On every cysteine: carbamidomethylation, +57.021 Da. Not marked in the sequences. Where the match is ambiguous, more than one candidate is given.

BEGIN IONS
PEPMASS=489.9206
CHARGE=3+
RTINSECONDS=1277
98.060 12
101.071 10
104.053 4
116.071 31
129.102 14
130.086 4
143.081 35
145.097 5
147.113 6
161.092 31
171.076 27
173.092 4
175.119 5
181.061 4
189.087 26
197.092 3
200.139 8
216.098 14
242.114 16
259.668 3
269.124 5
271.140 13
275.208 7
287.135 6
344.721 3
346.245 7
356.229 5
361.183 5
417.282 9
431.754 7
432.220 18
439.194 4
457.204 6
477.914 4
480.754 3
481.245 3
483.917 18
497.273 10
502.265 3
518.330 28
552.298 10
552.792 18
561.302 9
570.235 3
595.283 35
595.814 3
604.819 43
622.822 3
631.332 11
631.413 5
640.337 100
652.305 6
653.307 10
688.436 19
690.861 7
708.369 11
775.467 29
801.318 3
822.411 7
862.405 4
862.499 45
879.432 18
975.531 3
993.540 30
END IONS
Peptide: STASQMSSGITAAKK
Certainty: secure
PTMs: none
Elemental formula: C59H106N18O23S
Calculated monoisotopic mass: 1466.7399 Da
Precursor mass error: +0.1 ppm
Intensity explained: 75%
Bonds covered: 14 of 14
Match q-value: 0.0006
Source protein: Mitotic chromosome and X-chromosome-associated protein mix-1 (mix-1, Q09591)
Location: 406-420
Neutral mass: 1466.740 Da
Matched peaks:
147.113,y1
275.208,y2
346.245,y3
417.282,y4
518.330,y5
259.668,y5^2
631.413,y6
688.436,y7
344.721,y7^2
775.467,y8
862.499,y9
431.754,y9^2
993.540,y10
497.273,y10^2
561.302,y11^2
604.819,y12^2
640.337,y13^2
690.861,y14^2
189.087,b2
129.102,y1-18
130.086,y1-17
975.531,y10-18
552.298,y11-18^2
552.792,y11-17^2
595.814,y12-18^2
631.332,y13-18^2
171.076,b2-18
242.114,b3-18
457.204,b5-18
161.092,a2
483.917,precursor-18^3
143.081,internal AA
145.097,internal TA-28
173.092,internal TA
200.139,internal AK
216.098,internal SQ
269.124,internal ASQ-18
287.135,internal ASQ
101.071,immonium Q
104.053,immonium M

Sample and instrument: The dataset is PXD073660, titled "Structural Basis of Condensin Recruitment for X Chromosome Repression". Origin (species): Caenorhabditis elegans. Recorded for this sample: treatment: BS3 cross-linking; dose: 0.5 mM BS3; extract: in-gel trypsin digest of cross-linked bands. The protease used was trypsin. The mass spectrometer used for acquisition was Orbitrap Ascend.